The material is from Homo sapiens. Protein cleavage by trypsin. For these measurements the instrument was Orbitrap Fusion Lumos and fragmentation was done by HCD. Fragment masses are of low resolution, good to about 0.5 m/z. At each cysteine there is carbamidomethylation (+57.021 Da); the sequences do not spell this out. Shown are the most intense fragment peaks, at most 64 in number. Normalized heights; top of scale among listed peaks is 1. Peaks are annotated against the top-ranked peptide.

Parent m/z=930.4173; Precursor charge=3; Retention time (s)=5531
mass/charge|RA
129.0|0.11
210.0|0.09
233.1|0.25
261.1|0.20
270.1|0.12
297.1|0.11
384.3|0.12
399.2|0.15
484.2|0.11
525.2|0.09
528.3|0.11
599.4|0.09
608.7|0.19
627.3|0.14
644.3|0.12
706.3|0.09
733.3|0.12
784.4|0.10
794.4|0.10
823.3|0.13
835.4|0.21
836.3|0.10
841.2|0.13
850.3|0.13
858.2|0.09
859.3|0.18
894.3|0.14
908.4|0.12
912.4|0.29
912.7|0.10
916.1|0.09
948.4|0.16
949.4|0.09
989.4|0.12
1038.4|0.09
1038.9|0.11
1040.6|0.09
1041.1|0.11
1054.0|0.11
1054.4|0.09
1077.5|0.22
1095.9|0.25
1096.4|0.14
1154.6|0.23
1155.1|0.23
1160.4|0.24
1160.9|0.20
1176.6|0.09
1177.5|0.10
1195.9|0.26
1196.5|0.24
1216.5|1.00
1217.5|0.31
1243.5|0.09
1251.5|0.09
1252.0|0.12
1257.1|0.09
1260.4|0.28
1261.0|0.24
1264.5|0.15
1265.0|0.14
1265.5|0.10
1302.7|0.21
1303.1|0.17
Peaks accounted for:
129.0 → a1
270.1 → b2
384.3 → y6++
399.2 → b3
599.4 → b5
859.3 → y14++
912.4 → b15++
916.1 → y15++
1038.9 → y17++
1095.9 → y18++
1160.4 → y19++
1176.6 → y10-H2O
1177.5 → y10-NH3
1195.9 → y20++
1216.5 → b10-NH3
1217.5 → b10-NH3 M+1
1260.4 → y21++
Likeliest peptide: (carb)-LIEAEDNMNCQM(ox)SNITVTYRDGR
Probability: 0.25
Lower-ranked matches: (carb)-LIEAEDNM(ox)NCQMSNITVTYRDGR, probability 0.10
Observed mass: 2788.230 Da